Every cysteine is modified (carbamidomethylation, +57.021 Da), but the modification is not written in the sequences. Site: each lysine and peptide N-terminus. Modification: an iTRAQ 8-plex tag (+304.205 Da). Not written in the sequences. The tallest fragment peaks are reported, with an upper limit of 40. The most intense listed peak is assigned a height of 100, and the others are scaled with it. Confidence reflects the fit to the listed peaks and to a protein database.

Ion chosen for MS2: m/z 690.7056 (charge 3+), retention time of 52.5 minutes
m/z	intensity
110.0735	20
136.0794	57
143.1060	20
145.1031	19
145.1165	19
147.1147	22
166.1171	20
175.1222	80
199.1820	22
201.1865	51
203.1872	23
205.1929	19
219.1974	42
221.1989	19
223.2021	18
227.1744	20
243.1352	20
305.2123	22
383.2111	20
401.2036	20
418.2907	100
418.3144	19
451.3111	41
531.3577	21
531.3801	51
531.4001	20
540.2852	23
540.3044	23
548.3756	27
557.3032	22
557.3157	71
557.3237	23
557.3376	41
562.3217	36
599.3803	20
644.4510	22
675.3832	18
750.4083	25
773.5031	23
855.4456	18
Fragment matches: 418.29 -> b1+ | 175.12 -> y1+ | 557.32 -> y4+ | 531.38 -> b2+ | 540.29 -> y4-NH3+ | 773.50 -> b4+ | 305.21 -> whole tag | 855.45 -> y7-NH3+
What it could be: {"LLIEFYDSLDPERR": "90%"}
Modified residues: only the fixed ones; Molecular formula: C87[13C]7H148N23[15N]O28; Error: -7.3 ppm; Matched intensity: 32%; Bonds covered: 5 of 13; Taxon: Felis catus; Neutral mass: 2069.095 Da; Stretches of unproven order: I3-E4, F5-D10, P11-R13

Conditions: Sample: Felis catus. Sample conditions: time: 7 days post-infection. The peptides come from proteins digested with trypsin. The spectra were recorded on TripleTOF 5600.